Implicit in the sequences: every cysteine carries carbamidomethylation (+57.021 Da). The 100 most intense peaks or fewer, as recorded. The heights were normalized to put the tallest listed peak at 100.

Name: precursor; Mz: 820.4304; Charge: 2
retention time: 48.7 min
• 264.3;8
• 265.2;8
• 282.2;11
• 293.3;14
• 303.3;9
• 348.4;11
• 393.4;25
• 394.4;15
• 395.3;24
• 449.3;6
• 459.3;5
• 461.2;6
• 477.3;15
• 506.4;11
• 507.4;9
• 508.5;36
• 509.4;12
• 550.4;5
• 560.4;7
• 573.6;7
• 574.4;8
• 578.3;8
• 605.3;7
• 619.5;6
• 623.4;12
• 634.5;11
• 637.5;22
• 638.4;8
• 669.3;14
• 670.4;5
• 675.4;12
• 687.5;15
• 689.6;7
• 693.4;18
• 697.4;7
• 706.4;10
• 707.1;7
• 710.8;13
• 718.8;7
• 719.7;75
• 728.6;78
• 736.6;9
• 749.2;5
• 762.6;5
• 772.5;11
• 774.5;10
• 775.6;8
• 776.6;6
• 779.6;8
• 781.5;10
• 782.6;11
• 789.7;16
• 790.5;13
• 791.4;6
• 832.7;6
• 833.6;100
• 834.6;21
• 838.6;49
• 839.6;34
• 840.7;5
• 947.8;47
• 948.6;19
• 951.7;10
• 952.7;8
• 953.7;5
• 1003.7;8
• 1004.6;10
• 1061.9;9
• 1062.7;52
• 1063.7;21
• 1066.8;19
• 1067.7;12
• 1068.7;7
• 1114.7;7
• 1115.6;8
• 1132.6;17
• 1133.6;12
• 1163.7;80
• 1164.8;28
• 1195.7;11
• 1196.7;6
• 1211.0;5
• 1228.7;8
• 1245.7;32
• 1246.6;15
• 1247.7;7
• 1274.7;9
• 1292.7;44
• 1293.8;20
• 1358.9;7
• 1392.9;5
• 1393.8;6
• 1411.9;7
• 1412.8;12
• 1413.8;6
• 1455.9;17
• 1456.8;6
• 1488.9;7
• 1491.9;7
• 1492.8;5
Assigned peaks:
282.2,y2
395.3,y3
508.5,y4
637.5,y5
736.6,y6
833.6,y7
947.8,y8
1062.7,y9
1163.7,y10
1292.7,y11
1455.9,y12
728.6,y12++
348.4,b3
477.3,b4
578.3,b5
693.4,b6
1003.7,b9
1132.6,b10
1245.7,b11
1358.9,b12
264.3,y2-H2O
619.5,y5-H2O
459.3,b4-H2O
560.4,b5-H2O
675.4,b6-H2O
790.5,b7-NH3
1114.7,b10-H2O
1115.6,b10-NH3
1228.7,b11-NH3
449.3,a4
550.4,a5
509.4,y4 13C
638.4,y5 13C
791.4,b7-NH3 13C
834.6,y7 13C
948.6,y8 13C
1063.7,y9 13C
1133.6,b10 13C
1164.8,y10 13C
1246.6,b11 13C
1293.8,y11 13C
1456.8,y12 13C
Plausible peptides:
- ALYETDNPVELLEK[Label:13C(6)] | high
Mods: a heavy SILAC label on K14
Formula: C67[13C]6H116N16O26
Matched intensity: 57%
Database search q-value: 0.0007
Protein: Probable serine/threonine-protein kinase RTK1 (RTK1, Q12100)
Measured neutral mass: 1638.846 Da
Residues the ladder does not order: A1-L2, E13-K14

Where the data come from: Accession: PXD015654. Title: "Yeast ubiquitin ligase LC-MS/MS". Organism of origin: Saccharomyces cerevisiae. Sample conditions: material: cells; medium: synthetic complete medium (SILAC light/heavy); time: early logarithmic phase. Proteins were digested with trypsin. How were the spectra acquired? On LTQ Orbitrap Velos, using CID. Fragment tolerance: 0.5 m/z.